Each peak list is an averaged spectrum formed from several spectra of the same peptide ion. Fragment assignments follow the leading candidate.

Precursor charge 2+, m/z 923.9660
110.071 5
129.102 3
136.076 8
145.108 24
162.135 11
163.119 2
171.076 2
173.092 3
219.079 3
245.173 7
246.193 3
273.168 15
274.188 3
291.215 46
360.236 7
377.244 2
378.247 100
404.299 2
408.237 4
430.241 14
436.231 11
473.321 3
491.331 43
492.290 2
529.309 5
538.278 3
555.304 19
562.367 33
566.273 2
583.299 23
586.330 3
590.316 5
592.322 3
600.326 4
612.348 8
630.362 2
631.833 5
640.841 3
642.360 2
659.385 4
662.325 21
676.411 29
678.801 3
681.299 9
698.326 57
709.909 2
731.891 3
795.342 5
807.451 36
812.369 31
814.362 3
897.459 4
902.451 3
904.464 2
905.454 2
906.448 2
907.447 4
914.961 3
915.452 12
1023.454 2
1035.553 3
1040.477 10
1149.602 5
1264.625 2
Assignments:
| m/z | ion |
|---|---|
| 291.215 | y1 +K[iTRAQ4plex] |
| 378.247 | y2 +S |
| 491.331 | y3 +L |
| 562.367 | y4 +A |
| 676.411 | y5 +N |
| 807.451 | y6 +M |
| 1035.553 | y8 +ID |
| 1149.602 | y9 +N |
| 1264.625 | y10 +D |
| 273.168 | b1 +[iTRAQ4plex]-Q |
| 436.231 | b2 +Y |
| 583.299 | b3 +F |
| 698.326 | b4 +D |
| 812.369 | b5 +N |
| 1040.477 | b7 +ID |
| 274.188 | y1-NH3 |
| 360.236 | y2-H2O |
| 473.321 | y3-H2O |
| 659.385 | y5-NH3 |
| 904.464 | y7-H2O |
| 905.454 | y7-NH3 |
| 566.273 | b3-NH3 |
| 681.299 | b4-NH3 |
| 795.342 | b5-NH3 |
| 907.447 | b6-H2O |
| 1023.454 | b7-NH3 |
| 245.173 | a1 |
| 408.237 | a2 |
| 555.304 | a3 |
| 914.961 | precursor-H2O^2 |
| 915.452 | precursor-NH3^2 |
| 136.076 | imm(Y) |
| 145.108 | tag ion |
| 906.448 | y7-NH3 iso1 |
Likeliest peptide: [iTRAQ4plex]-QYFDNIDMNALSK[iTRAQ4plex]
Match probability: 0.99
Molecular formula: C76[13C]6H127N19[15N]2O25S
Theoretical neutral mass: 1845.9175 Da
Explained intensity: 81%
Residues whose order the peaks leave open: I6-D7

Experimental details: The material is from Plasmodium falciparum. Spectra were acquired by HCD fragmentation.